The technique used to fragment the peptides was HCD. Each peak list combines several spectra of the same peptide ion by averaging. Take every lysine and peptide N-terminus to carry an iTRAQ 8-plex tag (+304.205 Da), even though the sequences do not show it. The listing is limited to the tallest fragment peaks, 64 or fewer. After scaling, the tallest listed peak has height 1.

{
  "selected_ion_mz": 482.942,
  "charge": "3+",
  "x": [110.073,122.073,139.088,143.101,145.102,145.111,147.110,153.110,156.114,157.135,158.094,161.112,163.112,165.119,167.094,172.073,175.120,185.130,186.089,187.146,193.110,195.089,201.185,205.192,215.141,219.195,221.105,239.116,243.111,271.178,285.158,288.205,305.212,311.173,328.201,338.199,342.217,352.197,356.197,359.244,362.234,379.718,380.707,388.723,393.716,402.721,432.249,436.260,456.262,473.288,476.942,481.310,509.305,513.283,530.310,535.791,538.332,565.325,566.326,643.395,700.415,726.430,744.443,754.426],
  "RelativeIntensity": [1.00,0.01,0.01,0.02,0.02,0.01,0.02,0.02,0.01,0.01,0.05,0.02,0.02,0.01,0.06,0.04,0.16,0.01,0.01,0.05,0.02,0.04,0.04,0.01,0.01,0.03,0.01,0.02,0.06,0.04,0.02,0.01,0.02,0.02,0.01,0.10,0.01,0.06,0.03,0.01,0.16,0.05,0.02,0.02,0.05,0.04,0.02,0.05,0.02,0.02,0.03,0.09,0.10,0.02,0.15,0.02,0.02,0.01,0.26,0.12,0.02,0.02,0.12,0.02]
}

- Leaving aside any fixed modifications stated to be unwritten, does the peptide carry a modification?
  No.

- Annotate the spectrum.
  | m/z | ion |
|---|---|
| 110.073 | H immonium |
| 157.135 | internal AL-CO |
| 158.094 | y(1)-NH3 |
| 167.094 | internal GH-CO |
| 172.073 | internal GN |
| 175.120 | y(1) |
| 185.130 | internal AL |
| 186.089 | internal NA |
| 187.146 | internal TL-CO |
| 195.089 | internal GH |
| 215.141 | internal TL |
| 221.105 | internal HT-H2O |
| 239.116 | internal HT |
| 243.111 | internal GNA |
| 271.178 | y(2)-NH3 |
| 285.158 | internal LGN |
| 288.205 | y(2) |
| 305.212 | cleaved tag |
| 342.217 | y(3)-NH3 |
| 352.197 | b(4)^2 |
| 356.197 | internal LGNA |
| 359.244 | y(3) |
| 362.234 | b(1) |
| 393.716 | b(5)-H2O^2 |
| 402.721 | b(5)^2 |
| 432.249 | y(8)-H2O^2 |
| 456.262 | y(4)-NH3 |
| 473.288 | y(4) |
| 476.942 | parent-H2O^3 |
| 481.310 | a(2) |
| 509.305 | b(2) |
| 513.283 | y(5)-NH3 |
| 530.310 | y(5) |
| 535.791 | b(8)-H2O^2 |
| 538.332 | a(3) |
| 566.326 | b(3) |
| 643.395 | y(6) |
| 726.430 | y(7)-H2O |
| 744.443 | y(7) |

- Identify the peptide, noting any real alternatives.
  GFGHTLGNALR (99%)